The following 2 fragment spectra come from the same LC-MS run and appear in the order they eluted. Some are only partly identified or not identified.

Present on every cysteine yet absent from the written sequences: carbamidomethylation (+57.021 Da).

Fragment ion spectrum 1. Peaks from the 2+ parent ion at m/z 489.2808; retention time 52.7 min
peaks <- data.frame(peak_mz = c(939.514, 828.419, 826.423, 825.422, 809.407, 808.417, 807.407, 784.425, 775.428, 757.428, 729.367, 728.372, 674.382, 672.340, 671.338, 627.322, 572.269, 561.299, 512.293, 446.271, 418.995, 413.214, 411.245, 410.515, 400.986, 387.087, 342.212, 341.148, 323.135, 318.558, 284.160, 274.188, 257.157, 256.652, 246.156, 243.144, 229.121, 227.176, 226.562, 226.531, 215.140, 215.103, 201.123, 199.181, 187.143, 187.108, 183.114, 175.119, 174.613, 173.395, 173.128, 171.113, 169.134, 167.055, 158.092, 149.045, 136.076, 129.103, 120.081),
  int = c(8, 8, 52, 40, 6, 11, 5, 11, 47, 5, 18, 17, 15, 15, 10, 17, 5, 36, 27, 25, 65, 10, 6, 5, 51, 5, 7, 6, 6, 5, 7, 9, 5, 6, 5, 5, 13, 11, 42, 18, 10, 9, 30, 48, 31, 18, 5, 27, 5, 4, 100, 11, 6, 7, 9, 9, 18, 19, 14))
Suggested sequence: SLTLDSLAR as its M+2 isotope (near certain, 99%)
Intensity explained: 30%; Bond coverage: 6 of 8
Annotation:
a2 173.128
y7 775.428
y5 561.299
b2 201.123
y1 175.119
y4 446.271
y6 674.382
y1-NH3 158.092
b3-H2O 284.160
y3-NH3 342.212
y2 246.156
b2-H2O 183.114

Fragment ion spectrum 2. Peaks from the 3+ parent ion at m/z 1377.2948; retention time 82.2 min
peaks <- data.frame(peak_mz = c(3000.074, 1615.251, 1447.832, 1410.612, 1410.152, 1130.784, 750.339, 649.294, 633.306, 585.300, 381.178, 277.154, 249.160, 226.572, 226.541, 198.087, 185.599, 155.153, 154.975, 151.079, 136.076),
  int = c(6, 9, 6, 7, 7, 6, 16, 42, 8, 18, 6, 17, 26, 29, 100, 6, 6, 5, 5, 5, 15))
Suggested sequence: LYFGSATDNPELTDTTYTSYLN[Deamidated]NSQHFGQLTPGNSM[Oxidation]K (long shot, 15%) / LYFGSATDNPELTDTTYTSYLNN[Deamidated]SQHFGQLTPGNSM[Oxidation]K (long shot, 15%) / LYFGSATDNPELTDTTYTSYLNNSQHFGQLTPGNSM[Oxidation]K as its M+1 isotope (long shot, 15%) / LYFGSATDN[Deamidated]PELTDTTYTSYLNNSQHFGQLTPGNSM[Oxidation]K (long shot, 10%) / other (toss-up, 45%)
Annotation for the first candidate:
y6 649.294
a2 249.160
y6-CH4SO 585.300
b2 277.154
y7 750.339
immonium Y 136.076
y3 381.178

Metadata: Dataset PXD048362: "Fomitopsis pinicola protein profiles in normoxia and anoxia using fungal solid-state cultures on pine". The sample derives from Fomitopsis pinicola. Shotgun proteomics compared the brown-rot fungus Fomitopsis pinicola grown in solid-state culture on pine wood under normoxia (air) and anoxia (nitrogen). The aim was to characterise the molecular changes, including wood-degrading enzymes, induced by each atmosphere. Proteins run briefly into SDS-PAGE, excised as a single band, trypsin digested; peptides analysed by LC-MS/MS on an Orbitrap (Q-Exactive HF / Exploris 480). The peptides result from digestion with trypsin. Measurements were performed with Orbitrap Exploris 480 as the instrument.